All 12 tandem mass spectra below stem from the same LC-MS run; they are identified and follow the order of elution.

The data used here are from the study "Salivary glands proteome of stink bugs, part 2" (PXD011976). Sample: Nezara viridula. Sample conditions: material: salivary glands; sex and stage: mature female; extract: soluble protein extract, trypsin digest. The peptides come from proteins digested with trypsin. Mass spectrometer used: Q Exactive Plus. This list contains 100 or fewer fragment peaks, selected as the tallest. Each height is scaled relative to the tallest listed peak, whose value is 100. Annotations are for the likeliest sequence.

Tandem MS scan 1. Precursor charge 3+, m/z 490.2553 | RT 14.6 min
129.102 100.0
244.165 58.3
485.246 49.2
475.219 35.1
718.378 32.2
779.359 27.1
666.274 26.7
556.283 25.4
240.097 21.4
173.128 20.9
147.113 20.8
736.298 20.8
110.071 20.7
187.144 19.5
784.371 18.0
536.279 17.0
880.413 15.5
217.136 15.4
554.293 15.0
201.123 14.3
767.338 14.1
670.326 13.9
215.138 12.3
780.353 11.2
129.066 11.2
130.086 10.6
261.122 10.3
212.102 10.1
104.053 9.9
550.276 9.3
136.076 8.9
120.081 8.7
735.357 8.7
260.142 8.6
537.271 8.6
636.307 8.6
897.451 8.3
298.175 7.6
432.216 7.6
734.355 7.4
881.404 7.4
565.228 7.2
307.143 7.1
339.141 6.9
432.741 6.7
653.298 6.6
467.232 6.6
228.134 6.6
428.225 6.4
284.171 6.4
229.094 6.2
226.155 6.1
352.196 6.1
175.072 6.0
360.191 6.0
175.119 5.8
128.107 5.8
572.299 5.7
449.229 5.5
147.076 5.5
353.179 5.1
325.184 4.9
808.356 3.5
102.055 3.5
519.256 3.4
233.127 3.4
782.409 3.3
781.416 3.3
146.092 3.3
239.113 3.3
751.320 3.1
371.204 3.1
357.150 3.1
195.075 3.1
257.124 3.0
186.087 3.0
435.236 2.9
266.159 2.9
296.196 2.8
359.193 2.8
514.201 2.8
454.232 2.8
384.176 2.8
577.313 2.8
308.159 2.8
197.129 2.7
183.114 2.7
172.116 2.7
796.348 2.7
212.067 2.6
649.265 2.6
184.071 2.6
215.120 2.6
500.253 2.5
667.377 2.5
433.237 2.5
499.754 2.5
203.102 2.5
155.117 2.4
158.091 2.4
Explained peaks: immonium H at 110.071 | y1-H2O at 129.102 | y1-NH3 at 130.086 | y1 at 147.113 | int. AGG at 186.087 | b2-H2O at 239.113 | b2-NH3 at 240.097 | b2 at 257.124 | y2-H2O at 266.159 | y2 at 284.171 | int. GGSH at 339.141 | b3-H2O at 352.196 | b3-NH3 at 353.179 | int. NNAG at 357.150 | y3 at 371.204 | y8-NH3 2+ at 384.176 | y4 at 428.225 | y9 2+ at 449.229 | b4-NH3 at 454.232 | y5-H2O at 467.232 | y5 at 485.246 | y10 2+ at 499.754 | y10 2+ M+1 at 500.253 | y11 2+ at 550.276 | b5-H2O at 554.293 | y6 at 556.283 | b5 at 572.299 | y7-NH3 at 653.298 | b6-H2O at 667.377 | y7 at 670.326 | y8-NH3 at 767.338 | b7-H2O at 781.416 | b7-NH3 at 782.409 | y8 at 784.371 | y9 at 897.451
Possible identities:
#1 QQLTTLNNAGGSHK | 99%
Protein: COP9 signalosome complex subunit 4 (NEZAVI_LOCUS14293, A0A9P0HRG3)
Protein's organism: Nezara viridula

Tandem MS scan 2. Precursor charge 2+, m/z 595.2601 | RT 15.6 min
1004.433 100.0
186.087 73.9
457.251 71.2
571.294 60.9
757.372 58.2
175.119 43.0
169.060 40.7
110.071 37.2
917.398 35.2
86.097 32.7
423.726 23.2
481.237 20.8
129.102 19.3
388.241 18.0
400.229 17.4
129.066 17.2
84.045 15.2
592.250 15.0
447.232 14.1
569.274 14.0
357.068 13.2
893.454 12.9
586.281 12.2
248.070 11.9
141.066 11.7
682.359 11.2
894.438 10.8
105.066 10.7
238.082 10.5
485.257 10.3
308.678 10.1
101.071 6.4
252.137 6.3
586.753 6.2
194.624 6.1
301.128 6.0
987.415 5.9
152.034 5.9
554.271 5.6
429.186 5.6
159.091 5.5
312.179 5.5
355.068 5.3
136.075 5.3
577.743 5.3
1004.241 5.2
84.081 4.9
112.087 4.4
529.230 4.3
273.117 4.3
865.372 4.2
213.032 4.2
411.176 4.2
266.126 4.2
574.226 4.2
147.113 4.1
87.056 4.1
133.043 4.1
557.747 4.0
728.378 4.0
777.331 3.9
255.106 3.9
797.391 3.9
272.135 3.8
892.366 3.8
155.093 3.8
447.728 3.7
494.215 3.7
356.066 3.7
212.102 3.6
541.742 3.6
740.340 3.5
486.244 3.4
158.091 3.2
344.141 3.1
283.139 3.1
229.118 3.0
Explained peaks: immonium Q-NH3 at 84.045 | immonium N at 87.056 | immonium Q at 101.071 | immonium R-NH3 at 112.087 | immonium C(cam) at 133.043 | a2 at 158.091 | immonium W at 159.091 | b2-NH3 at 169.060 | y1 at 175.119 | b2 at 186.087 | int. SC(+57.02) at 248.070 | b3-H2O at 255.106 | b3 at 273.117 | int. GPQ at 283.139 | y3 at 400.229 | y4 at 457.251 | y5-NH3 at 554.271 | y9-H2O 2+ at 557.747 | y5 at 571.294 | prec-NH3 2+ at 586.753 | y6-NH3 at 740.340 | y6 at 757.372 | y7 at 917.398 | y8-NH3 at 987.415 | y8 at 1004.433
Possible identities:
#1 GQSC(+57.02)WNGPQR | 99%
Protein: Glucosidase 2 subunit beta (NEZAVI_LOCUS4670, A0A9P0H061)
Protein's organism: Nezara viridula
Probably mixed in: HYQYGQNPNIQEHR (3+, m/z 595.28): b2 at 301.128 | y2 at 312.179 | b3 at 429.186 | y4 at 569.274 | b4 at 592.250 | y5 at 682.359 | b6 at 777.331 | y7 at 893.454

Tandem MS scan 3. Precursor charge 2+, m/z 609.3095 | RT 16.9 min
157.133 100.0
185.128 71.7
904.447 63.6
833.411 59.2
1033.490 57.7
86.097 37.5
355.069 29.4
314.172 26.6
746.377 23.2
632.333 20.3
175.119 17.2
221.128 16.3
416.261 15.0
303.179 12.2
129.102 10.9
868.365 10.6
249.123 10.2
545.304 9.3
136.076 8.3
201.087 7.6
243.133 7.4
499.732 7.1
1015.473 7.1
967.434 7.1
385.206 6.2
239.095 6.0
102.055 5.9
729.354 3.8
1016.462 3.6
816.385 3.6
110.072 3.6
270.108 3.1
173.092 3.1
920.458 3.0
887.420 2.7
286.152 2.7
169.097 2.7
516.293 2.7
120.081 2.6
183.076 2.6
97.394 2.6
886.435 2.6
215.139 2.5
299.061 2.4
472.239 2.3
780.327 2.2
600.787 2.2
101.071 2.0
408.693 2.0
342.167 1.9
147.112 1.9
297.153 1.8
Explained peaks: immonium L/I at 86.097 | immonium Q at 101.071 | immonium E at 102.055 | a2 at 157.133 | int. EA-CO at 173.092 | y1 at 175.119 | int. EA-H2O at 183.076 | b2 at 185.128 | int. EA at 201.087 | int. LE-CO at 215.139 | int. LE at 243.133 | y2-NH3 at 286.152 | y2 at 303.179 | b3 at 314.172 | b4 at 385.206 | y7-NH3 2+ at 408.693 | y3 at 416.261 | b5 at 472.239 | y4 at 545.304 | y5 at 632.333 | y6-NH3 at 729.354 | y6 at 746.377 | y7-NH3 at 816.385 | y7 at 833.411 | y8-H2O at 886.435 | y8-NH3 at 887.420 | y8 at 904.447 | y9-H2O at 1015.473 | y9-NH3 at 1016.462 | y9 at 1033.490
Possible identities:
#1 ALEASNSELQR | 99%
Protein: Protein lava lamp-like (NEZAVI_LOCUS9771, A0A9P0HDU5)
Protein's organism: Nezara viridula

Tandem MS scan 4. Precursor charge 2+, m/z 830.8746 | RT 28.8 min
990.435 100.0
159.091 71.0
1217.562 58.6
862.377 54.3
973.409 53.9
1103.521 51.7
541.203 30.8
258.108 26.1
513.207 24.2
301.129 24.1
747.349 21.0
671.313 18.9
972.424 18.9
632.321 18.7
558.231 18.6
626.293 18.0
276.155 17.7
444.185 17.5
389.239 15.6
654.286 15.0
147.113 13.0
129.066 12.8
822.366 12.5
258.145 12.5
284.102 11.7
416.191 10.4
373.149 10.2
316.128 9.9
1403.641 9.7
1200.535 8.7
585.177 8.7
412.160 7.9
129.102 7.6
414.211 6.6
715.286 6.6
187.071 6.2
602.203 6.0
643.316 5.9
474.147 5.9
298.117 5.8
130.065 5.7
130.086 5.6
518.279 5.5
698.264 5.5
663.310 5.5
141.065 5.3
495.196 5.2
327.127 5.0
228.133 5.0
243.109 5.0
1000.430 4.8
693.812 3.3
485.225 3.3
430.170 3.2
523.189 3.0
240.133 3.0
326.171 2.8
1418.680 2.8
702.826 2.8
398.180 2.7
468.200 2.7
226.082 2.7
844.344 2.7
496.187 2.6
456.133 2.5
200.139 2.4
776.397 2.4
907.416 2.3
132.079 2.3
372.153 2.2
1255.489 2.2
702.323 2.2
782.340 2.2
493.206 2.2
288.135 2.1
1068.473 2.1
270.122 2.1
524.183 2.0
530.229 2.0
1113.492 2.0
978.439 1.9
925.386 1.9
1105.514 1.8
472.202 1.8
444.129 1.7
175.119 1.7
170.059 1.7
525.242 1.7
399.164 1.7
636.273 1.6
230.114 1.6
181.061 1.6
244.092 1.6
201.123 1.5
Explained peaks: b2 at 129.066 | y1-H2O at 129.102 | y1-NH3 at 130.086 | y1 at 147.113 | immonium W at 159.091 | int. GE at 187.071 | int. NI-CO at 200.139 | int. NI at 228.133 | a3 at 230.114 | int. QD at 244.092 | b3 at 258.108 | y2-H2O at 258.145 | y2 at 276.155 | int. EW-CO at 288.135 | int. EW-H2O at 298.117 | int. WN at 301.129 | int. EW at 316.128 | int. GEW at 373.149 | y3 at 389.239 | int. EWN-H2O at 412.160 | int. WNI at 414.211 | a4 at 416.191 | int. EWN at 430.170 | b4 at 444.185 | int. IQDD at 472.202 | int. DDNE at 474.147 | y4 at 518.279 | b5-NH3 at 541.203 | b5 at 558.231 | y5 at 632.321 | a6 at 643.316 | b6-NH3 at 654.286 | b6 at 671.313 | y11-NH3 2+ at 693.812 | y11 2+ at 702.323 | y11 2+ M+1 at 702.826 | y6 at 747.349 | b7-NH3 at 782.340 | prec-NH3 2+ at 822.366 | y7 at 862.377 | y8-H2O at 972.424 | y8-NH3 at 973.409 | y8 at 990.435 | y9 at 1103.521 | y10-NH3 at 1200.535 | y10 at 1217.562 | b11-NH3 at 1255.489 | y11 at 1403.641
Possible identities:
#1 AGEWNIQDDNEIEK | 99%
Protein: Peptidase S1 domain-containing protein (NEZAVI_LOCUS7590, A0A9P0H925)
Protein's organism: Nezara viridula

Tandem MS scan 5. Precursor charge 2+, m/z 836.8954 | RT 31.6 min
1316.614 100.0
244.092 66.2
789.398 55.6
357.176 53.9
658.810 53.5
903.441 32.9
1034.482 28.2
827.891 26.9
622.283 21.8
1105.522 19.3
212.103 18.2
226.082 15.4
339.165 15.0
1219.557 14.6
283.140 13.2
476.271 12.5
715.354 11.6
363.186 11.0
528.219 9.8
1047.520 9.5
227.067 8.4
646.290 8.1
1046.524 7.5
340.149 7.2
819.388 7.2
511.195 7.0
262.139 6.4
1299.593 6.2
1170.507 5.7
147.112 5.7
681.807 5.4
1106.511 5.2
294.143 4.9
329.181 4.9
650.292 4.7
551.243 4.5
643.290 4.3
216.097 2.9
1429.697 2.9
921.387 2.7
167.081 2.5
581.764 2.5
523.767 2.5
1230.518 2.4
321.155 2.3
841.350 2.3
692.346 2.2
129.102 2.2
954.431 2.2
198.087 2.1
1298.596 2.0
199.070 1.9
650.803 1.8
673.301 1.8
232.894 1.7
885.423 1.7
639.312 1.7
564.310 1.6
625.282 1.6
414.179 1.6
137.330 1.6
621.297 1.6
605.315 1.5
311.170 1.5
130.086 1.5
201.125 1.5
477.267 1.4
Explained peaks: y1-H2O at 129.102 | y1-NH3 at 130.086 | y1 at 147.112 | int. PN at 212.103 | a2 at 216.097 | b2-H2O at 226.082 | b2-NH3 at 227.067 | b2 at 244.092 | y2 at 262.139 | int. PNA at 283.140 | a3 at 329.181 | b3-H2O at 339.165 | b3-NH3 at 340.149 | b3 at 357.176 | y3 at 363.186 | int. PNAM at 414.179 | y4 at 476.271 | int. PNAMN at 528.219 | b5-NH3 at 551.243 | y5 at 605.315 | b6-H2O at 621.297 | b6-NH3 at 622.283 | b6 at 639.312 | int. PSELTD at 643.290 | y12-NH3 2+ at 650.292 | y12 2+ at 658.810 | y6 at 692.346 | y13 2+ at 715.354 | y7 at 789.398 | prec-H2O 2+ at 827.891 | y8-H2O at 885.423 | y8 at 903.441 | y9 at 1034.482 | y10 at 1105.522 | y11 at 1219.557 | y12-H2O at 1298.596 | y12-NH3 at 1299.593 | y12 at 1316.614 | y13 at 1429.697
Possible identities:
#1 QDLPNAMNPSELTDK | 99%
Protein: ADP-ribosylation factor (NEZAVI_LOCUS2091, A0A9P0E9H6)
Protein's organism: Nezara viridula

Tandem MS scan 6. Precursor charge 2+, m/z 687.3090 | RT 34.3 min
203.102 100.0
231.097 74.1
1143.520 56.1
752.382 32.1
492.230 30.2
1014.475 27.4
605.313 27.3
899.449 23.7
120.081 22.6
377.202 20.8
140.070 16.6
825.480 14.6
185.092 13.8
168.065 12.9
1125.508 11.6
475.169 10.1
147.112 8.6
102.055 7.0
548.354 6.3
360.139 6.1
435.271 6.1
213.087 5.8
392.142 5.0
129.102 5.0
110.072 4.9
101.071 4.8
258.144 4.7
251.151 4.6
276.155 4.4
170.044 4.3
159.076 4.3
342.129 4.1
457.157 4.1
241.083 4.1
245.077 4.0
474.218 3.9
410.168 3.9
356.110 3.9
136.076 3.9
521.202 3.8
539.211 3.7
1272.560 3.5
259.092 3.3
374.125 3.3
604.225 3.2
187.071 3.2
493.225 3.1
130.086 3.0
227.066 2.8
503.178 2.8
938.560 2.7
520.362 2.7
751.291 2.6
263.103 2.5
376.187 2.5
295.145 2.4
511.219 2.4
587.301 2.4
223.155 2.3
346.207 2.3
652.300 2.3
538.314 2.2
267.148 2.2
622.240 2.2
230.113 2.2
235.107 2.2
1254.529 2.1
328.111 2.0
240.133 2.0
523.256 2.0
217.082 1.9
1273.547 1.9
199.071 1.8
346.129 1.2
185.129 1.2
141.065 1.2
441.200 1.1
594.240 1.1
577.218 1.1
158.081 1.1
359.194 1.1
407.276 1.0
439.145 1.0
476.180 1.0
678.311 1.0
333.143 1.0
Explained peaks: immonium E at 102.055 | immonium F at 120.081 | y1-H2O at 129.102 | y1-NH3 at 130.086 | y1 at 147.112 | int. DT-H2O at 199.071 | a2 at 203.102 | b2-H2O at 213.087 | int. DT at 217.082 | int. ED-H2O at 227.066 | b2 at 231.097 | int. DF-CO at 235.107 | int. EE-H2O at 241.083 | int. ED at 245.077 | y2-H2O at 258.144 | int. EE at 259.092 | int. DF at 263.103 | int. FF-CO at 267.148 | y2 at 276.155 | int. FF at 295.145 | b3-H2O at 342.129 | y3-H2O at 359.194 | b3 at 360.139 | int. FID at 376.187 | y3 at 377.202 | int. EDF at 392.142 | int. DFF at 410.168 | b4-H2O at 457.157 | y4-H2O at 474.218 | b4 at 475.169 | y4 at 492.230 | int. DFFI at 523.256 | int. EDFF at 539.211 | y5-H2O at 587.301 | a5 at 594.240 | b5-H2O at 604.225 | y5 at 605.313 | b5 at 622.240 | b6-H2O at 751.291 | y6 at 752.382 | y7 at 899.449 | y8 at 1014.475 | y9-H2O at 1125.508 | y9 at 1143.520 | y10 at 1272.560
Possible identities:
#1 TEEDFFIDTEK | 99%
Protein: Lysine--tRNA ligase (NEZAVI_LOCUS6027, A0A9P0H5M2)
Protein's organism: Nezara viridula

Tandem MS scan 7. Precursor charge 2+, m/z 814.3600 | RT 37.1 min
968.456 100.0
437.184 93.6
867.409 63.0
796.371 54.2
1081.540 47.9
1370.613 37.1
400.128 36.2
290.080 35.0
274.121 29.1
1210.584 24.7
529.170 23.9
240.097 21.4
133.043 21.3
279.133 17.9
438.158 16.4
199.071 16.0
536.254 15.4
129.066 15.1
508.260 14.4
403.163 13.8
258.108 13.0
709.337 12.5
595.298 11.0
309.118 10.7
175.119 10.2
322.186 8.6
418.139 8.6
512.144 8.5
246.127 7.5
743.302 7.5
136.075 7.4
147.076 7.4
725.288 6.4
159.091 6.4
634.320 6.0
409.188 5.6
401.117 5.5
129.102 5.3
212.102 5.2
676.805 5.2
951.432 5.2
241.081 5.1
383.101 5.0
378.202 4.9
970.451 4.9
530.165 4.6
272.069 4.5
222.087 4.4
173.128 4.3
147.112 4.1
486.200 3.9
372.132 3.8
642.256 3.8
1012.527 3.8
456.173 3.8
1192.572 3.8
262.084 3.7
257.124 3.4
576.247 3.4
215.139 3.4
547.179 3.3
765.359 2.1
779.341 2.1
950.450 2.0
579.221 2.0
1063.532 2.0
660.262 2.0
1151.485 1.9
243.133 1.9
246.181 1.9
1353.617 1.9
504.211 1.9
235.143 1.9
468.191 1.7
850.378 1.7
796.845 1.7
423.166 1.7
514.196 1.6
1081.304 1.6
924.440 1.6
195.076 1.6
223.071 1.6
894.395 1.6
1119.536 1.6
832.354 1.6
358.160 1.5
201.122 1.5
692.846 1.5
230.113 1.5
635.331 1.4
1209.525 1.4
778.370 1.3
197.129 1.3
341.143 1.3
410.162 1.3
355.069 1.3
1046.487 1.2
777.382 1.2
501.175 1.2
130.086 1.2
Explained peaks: immonium C(cam) at 133.043 | immonium W at 159.091 | y1 at 175.119 | int. LT-H2O at 197.129 | int. LT at 215.139 | a2 at 230.113 | b2-H2O at 240.097 | b2-NH3 at 241.081 | int. EL at 243.133 | b2 at 258.108 | int. C(+57.02)E-CO at 262.084 | int. C(+57.02)E-H2O at 272.069 | int. C(+57.02)E at 290.080 | y2 at 322.186 | b3-H2O at 400.128 | b3-NH3 at 401.117 | int. C(+57.02)EL at 403.163 | b3 at 418.139 | int. C(+57.02)ELT at 504.211 | y3 at 508.260 | b4-H2O at 529.170 | b4 at 547.179 | y4 at 595.298 | b5-H2O at 642.256 | b5 at 660.262 | y11-H2O 2+ at 676.805 | y5 at 709.337 | b6-H2O at 743.302 | y6-NH3 at 779.341 | y6 at 796.371 | b7 at 832.354 | y7-NH3 at 850.378 | y7 at 867.409 | y8-H2O at 950.450 | y8-NH3 at 951.432 | y8 at 968.456 | y9-H2O at 1063.532 | y9 at 1081.540 | y10-H2O at 1192.572 | y10 at 1210.584 | y11 at 1370.613
Possible identities:
#1 EQC(+57.02)ELTASNSWFR | 99%
Protein: SUEL-type lectin domain-containing protein (NEZAVI_LOCUS10543, A0A9P0HGU7)
Protein's organism: Nezara viridula

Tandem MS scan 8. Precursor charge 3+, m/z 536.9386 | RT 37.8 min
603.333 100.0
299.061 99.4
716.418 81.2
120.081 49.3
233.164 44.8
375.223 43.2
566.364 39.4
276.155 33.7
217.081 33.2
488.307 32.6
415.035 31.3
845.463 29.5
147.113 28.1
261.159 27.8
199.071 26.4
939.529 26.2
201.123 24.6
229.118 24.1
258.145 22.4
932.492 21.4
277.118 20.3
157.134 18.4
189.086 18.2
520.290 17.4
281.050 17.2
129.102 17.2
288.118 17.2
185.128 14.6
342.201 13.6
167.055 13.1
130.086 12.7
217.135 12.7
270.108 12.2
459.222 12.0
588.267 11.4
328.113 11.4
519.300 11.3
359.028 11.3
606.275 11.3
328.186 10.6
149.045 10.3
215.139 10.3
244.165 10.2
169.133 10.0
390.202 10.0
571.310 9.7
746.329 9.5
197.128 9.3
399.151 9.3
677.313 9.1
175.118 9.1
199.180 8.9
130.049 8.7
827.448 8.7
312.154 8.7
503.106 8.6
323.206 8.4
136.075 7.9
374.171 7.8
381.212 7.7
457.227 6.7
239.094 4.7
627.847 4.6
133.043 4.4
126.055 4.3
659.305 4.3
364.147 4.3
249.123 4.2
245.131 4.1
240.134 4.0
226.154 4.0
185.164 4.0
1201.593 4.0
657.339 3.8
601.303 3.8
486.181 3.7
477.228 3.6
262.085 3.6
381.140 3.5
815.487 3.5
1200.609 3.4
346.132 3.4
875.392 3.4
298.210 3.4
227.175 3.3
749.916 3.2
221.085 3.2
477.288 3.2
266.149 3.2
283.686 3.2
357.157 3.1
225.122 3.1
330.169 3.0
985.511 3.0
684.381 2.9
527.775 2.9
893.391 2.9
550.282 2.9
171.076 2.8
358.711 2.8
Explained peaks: immonium F at 120.081 | y1-H2O at 129.102 | y1-NH3 at 130.086 | y1 at 147.113 | int. ES-CO at 189.086 | int. ES-H2O at 199.071 | int. ID-CO at 201.123 | int. ES at 217.081 | int. ID at 229.118 | a2 at 233.164 | int. FE-CO at 249.123 | y2-H2O at 258.145 | b2 at 261.159 | int. SEA-H2O at 270.108 | y2 at 276.155 | int. FE at 277.118 | int. SEA at 288.118 | int. DIV at 328.186 | int. IDI at 342.201 | y6 2+ at 358.711 | int. FES at 364.147 | y3 at 375.223 | b3 at 390.202 | int. DIVE at 457.227 | b4-H2O at 459.222 | y4 at 488.307 | b5-H2O at 588.267 | y11-H2O 2+ at 601.303 | y5 at 603.333 | b5 at 606.275 | b6-H2O at 659.305 | b6 at 677.313 | y6 at 716.418 | b7-H2O at 746.329 | y7-H2O at 827.448 | y7 at 845.463 | b8 at 893.391 | y8 at 932.492 | y9-H2O at 985.511 | y11-H2O at 1201.593
Possible identities:
#1 LFESEASEIDIVEK | 99%
Protein: Neuropeptide (NEZAVI_LOCUS15863, A0A9P0HVU8)
Protein's organism: Nezara viridula

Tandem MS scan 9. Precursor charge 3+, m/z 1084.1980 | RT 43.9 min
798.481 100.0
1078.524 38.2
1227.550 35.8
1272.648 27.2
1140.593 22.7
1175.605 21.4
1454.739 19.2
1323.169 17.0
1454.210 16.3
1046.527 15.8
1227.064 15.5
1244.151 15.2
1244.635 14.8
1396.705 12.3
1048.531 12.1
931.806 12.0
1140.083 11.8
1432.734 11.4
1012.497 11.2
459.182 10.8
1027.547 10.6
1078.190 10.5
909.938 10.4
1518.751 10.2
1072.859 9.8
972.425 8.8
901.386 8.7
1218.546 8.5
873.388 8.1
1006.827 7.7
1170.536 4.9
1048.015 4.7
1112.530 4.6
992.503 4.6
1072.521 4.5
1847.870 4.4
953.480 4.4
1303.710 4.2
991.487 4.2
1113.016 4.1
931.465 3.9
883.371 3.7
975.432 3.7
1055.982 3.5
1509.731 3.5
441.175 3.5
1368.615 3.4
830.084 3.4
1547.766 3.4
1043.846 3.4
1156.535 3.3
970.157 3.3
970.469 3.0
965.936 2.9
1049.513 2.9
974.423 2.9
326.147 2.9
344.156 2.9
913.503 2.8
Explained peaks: b3-H2O at 326.147 | b3 at 344.156 | b4-H2O at 441.175 | b4 at 459.182 | y7 at 798.481 | a8 at 873.388 | b8-H2O at 883.371 | b8 at 901.386 | b16 2+ at 909.938 | y8 at 913.503 | b17-NH3 2+ at 965.936 | b9 at 972.425 | y16 2+ at 991.487 | y26 3+ at 1012.497 | y9 at 1027.547 | y17 2+ at 1048.015 | b18 2+ at 1055.982 | prec-H2O 3+ at 1078.190 | prec-NH3 3+ at 1078.524 | b19 2+ at 1112.530 | y19 2+ at 1140.083 | y19 2+ M+1 at 1140.593 | b11 at 1156.535 | y20 2+ at 1175.605 | b21-NH3 2+ at 1218.546 | b21 2+ at 1227.064 | y21 2+ at 1244.151 | y22 2+ at 1272.648 | y11 at 1303.710 | y23 2+ at 1323.169 | y24 2+ at 1396.705 | y12 at 1432.734 | y25 2+ at 1454.210 | y26-NH3 2+ at 1509.731 | y13 at 1547.766
Possible identities:
#1 NTQDFTGHALALYRDDEYLNDPAIQTIR | 99%
Protein: Rab GDP dissociation inhibitor (NEZAVI_LOCUS9817, A0A9P0MPW0)
Protein's organism: Nezara viridula

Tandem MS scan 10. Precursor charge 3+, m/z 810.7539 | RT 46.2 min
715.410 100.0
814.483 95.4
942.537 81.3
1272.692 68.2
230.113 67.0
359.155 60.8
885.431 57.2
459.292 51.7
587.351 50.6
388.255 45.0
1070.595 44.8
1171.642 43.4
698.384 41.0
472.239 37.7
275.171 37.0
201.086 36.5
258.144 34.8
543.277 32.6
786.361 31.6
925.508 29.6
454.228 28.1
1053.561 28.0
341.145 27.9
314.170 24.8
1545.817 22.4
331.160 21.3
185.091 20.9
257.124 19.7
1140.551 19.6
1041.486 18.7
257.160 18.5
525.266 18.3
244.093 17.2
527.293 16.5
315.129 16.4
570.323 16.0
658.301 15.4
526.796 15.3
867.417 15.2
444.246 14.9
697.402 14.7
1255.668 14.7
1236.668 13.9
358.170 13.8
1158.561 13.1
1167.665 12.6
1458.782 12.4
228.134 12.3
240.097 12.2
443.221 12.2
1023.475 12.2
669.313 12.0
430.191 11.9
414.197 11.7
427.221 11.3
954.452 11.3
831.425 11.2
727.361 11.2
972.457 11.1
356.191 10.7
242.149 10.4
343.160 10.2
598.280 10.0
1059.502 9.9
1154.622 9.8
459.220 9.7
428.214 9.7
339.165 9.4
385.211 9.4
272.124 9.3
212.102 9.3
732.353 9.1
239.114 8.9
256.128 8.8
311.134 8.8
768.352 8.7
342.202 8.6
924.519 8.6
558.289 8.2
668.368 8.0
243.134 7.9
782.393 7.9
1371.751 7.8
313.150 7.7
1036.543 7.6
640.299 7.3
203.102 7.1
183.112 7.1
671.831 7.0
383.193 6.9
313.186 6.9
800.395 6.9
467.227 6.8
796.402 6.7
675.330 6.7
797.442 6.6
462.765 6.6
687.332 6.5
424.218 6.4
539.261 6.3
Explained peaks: int. TT-H2O at 185.091 | int. AE at 201.086 | int. TT at 203.102 | b3-H2O at 212.102 | int. QV at 228.134 | b3 at 230.113 | int. LQ at 242.149 | int. EL at 243.134 | int. DQ at 244.093 | int. QQ at 257.124 | y2-H2O at 257.160 | y2-NH3 at 258.144 | int. AAE at 272.124 | y2 at 275.171 | int. QAL at 313.186 | int. AEL at 314.170 | int. ADQ at 315.129 | a4 at 331.160 | b4-H2O at 341.145 | int. DQV at 343.160 | int. QQV at 356.191 | int. TQQ at 358.170 | b4 at 359.155 | y3 at 388.255 | int. ADQV at 414.197 | int. LADQ at 428.214 | int. DQVS at 430.191 | a5 at 444.246 | b5-H2O at 454.228 | int. TTQQ at 459.220 | y4 at 459.292 | b5 at 472.239 | b6-H2O at 525.266 | y9-NH3 2+ at 527.293 | b6 at 543.277 | y5-NH3 at 570.323 | y5 at 587.351 | b7-H2O at 640.299 | b7 at 658.301 | y6-NH3 at 698.384 | y6 at 715.410 | b8-H2O at 768.352 | b8 at 786.361 | y7-NH3 at 797.442 | y7 at 814.483 | b9-H2O at 867.417 | b9 at 885.431 | y8-NH3 at 925.508 | y8 at 942.537 | b10-H2O at 954.452 | b10 at 972.457 | y19 2+ at 1036.543 | b11-H2O at 1041.486 | y9-NH3 at 1053.561 | b11 at 1059.502 | y9 at 1070.595 | b12-H2O at 1140.551 | y10-NH3 at 1154.622 | b12 at 1158.561 | y10 at 1171.642 | y11-NH3 at 1255.668 | y11 at 1272.692 | y12 at 1371.751 | y13 at 1458.782 | y14 at 1545.817
Possible identities:
#1 SAAELADQVSSVTTQQVQQALQK | 99%
Protein: Cytochrome b-c1 complex subunit 2, mitochondrial (NEZAVI_LOCUS8330, A0A9P0HBH9)
Protein's organism: Nezara viridula

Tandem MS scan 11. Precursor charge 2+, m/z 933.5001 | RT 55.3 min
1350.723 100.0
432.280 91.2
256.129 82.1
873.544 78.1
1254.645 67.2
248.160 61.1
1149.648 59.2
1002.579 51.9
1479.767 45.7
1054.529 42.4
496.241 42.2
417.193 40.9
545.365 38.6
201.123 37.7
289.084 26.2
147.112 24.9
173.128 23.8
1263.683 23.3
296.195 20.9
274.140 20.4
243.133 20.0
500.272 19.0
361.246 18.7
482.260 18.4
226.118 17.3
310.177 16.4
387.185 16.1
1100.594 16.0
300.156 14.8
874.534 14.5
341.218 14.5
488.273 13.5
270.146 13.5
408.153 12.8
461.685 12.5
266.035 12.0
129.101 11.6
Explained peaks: y1-H2O at 129.101 | y1 at 147.112 | int. SL-CO at 173.128 | int. SL at 201.123 | int. LE at 243.133 | y2 at 248.160 | b3-H2O at 256.129 | b3 at 274.140 | y3 at 361.246 | y4 at 432.280 | y5 at 545.365 | y8 at 873.544 | y9 at 1002.579 | y10 at 1149.648 | y11 at 1263.683 | y12 at 1350.723 | y13 at 1479.767
Possible identities:
#1 VSSLESNFESQIIALTK | 99%
Protein: SH3 domain-containing protein (NEZAVI_LOCUS12659, A0A9P0HLP9)
Protein's organism: Nezara viridula

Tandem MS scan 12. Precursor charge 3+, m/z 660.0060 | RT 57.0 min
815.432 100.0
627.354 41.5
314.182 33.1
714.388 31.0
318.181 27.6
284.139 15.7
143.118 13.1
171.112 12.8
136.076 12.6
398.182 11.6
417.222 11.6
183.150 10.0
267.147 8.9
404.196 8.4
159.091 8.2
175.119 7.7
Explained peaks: a2 at 143.118 | immonium W at 159.091 | b2 at 171.112 | y1 at 175.119 | int. PW at 284.139 | y5 2+ at 314.182 | b3 at 318.181 | int. PWN at 398.182 | y3 at 417.222 | y5 at 627.354 | y6 at 714.388 | y7 at 815.432
Possible identities:
#1 AVFFMPWNGITSPIQNR | 90%